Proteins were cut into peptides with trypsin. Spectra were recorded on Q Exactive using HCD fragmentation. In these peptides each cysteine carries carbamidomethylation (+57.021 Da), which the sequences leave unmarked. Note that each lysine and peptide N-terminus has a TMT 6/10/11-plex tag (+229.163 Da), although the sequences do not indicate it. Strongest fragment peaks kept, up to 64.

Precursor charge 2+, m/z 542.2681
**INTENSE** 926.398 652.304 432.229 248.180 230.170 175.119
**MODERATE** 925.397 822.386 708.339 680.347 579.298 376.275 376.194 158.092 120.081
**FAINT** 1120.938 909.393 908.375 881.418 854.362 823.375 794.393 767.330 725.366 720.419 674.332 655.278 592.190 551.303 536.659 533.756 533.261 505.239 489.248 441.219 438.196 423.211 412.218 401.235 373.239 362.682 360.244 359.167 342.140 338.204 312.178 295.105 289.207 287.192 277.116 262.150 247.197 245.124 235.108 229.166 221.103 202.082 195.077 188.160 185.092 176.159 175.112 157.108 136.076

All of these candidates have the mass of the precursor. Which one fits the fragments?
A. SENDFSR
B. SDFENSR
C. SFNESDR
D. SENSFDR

The answer is SDFENSR, option B.

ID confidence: 99%
Matched peaks: 175.119 -> y1; 262.150 -> y2; 376.194 -> y3; 505.239 -> y4; 652.304 -> y5; 767.330 -> y6; 432.229 -> b2; 579.298 -> b3; 708.339 -> b4; 822.386 -> b5; 157.108 -> y1-H2O; 158.092 -> y1-NH3; 245.124 -> y2-NH3; 359.167 -> y3-NH3; 289.207 -> a1; 551.303 -> a3; 680.347 -> a4; 794.393 -> a5; 533.261 -> parent-H2O++; 533.756 -> parent-NH3++; 202.082 -> NS internal; 277.116 -> FE internal; 120.081 -> F immonium; 230.170 -> whole tag